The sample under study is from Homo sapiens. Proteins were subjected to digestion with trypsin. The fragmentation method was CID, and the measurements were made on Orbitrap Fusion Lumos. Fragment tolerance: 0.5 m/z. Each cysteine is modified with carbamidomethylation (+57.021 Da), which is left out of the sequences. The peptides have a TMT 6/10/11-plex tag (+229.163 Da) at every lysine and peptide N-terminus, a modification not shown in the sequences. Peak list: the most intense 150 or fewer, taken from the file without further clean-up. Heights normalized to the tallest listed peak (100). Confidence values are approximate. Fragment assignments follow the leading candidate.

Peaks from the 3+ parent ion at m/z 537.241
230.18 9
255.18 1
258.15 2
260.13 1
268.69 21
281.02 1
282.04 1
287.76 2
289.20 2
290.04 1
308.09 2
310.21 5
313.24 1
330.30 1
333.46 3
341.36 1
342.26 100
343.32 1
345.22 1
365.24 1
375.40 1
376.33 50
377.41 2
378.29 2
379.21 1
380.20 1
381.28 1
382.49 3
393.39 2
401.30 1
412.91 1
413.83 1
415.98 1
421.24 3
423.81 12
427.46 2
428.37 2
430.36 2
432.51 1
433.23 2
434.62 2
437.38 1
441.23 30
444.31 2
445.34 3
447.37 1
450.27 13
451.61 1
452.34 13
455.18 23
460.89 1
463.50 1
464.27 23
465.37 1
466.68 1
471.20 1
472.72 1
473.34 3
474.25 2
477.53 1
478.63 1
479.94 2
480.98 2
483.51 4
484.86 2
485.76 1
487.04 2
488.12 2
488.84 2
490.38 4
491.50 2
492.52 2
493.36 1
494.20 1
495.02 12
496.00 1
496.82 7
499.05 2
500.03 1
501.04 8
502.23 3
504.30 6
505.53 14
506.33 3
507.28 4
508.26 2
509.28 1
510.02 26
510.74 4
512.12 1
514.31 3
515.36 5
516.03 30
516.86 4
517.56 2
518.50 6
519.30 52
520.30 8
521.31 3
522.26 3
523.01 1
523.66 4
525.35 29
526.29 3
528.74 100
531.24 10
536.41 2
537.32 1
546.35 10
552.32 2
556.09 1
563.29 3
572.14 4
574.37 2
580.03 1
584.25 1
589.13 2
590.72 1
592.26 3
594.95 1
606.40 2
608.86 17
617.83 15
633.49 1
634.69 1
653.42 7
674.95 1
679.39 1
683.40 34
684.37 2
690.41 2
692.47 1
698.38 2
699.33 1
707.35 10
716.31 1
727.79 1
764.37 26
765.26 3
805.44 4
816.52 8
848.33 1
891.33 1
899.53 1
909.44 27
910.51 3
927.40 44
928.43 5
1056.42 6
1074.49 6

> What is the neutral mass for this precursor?
Evaluating 3 × (m/z − 1.00728) gives 1608.701 Da.

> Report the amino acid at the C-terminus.
Lysine, K.

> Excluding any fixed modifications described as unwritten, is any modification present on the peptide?
Yes, this peptide has oxidation on M7.

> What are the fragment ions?
376.33  y1 +K
268.69  y2++ +C
683.40  y3 +M(ox)
342.26  y3++
423.81  y4++ +Y
452.34  y5++ +G
510.02  y6++ +D
592.26  b3 +DCS
707.35  b4 +D
764.37  b5 +G
927.40  b6 +Y
464.27  b6++
1074.49  b7 +M(ox)
617.83  b8++ +C
519.30  y2-NH3
574.37  b3-H2O
909.44  b6-H2O
455.18  b6-H2O++
1056.42  b7-H2O
528.74  b7-H2O++
608.86  b8-H2O++
377.41  y1 isotope
520.30  y2-NH3 isotope
684.37  y3 isotope
765.26  b5 isotope
910.51  b6-H2O isotope
928.43  b6 isotope

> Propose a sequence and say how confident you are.
DCSDGYM(ox)CK - confident

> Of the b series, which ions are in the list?
b3, b4, b5, b6, b7 and b8.

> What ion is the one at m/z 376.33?
Assignment for m/z 376.33: y1, i.e. the last residue (K), charge 1+.